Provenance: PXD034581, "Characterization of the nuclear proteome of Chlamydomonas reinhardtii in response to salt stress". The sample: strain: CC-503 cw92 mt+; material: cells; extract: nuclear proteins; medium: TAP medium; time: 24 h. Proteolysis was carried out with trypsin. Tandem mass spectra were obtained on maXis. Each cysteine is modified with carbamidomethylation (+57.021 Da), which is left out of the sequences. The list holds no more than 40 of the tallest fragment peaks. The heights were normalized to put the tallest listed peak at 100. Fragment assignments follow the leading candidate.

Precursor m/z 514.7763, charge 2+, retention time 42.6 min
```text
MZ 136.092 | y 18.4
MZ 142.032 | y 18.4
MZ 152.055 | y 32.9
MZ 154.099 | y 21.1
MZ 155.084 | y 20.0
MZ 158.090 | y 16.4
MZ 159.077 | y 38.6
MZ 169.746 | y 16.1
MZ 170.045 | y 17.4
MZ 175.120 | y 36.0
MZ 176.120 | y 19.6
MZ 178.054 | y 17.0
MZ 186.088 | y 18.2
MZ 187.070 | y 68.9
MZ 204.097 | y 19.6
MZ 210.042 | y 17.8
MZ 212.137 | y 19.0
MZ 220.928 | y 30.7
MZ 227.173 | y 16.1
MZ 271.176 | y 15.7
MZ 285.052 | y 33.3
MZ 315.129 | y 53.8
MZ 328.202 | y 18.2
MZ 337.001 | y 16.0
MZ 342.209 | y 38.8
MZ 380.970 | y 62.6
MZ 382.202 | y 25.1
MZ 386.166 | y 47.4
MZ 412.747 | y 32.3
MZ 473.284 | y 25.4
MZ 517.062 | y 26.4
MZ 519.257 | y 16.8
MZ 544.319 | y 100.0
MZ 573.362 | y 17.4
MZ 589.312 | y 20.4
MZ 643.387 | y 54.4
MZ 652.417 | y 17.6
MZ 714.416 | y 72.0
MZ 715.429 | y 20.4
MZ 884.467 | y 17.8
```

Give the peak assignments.
158.090 y1-NH3+; 159.077 a2+; 175.120 y1+; 186.088 internal AN; 187.070 b2+; 271.176 y2-NH3+; 315.129 b3+; 342.209 y3-NH3+; 386.166 b4+; 473.284 y4+; 544.319 y5+; 643.387 y6+; 714.416 y7+

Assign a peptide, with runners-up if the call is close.
DAQAVANAIR
Confidence in the match: 99%

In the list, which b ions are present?
b2, b3 and b4.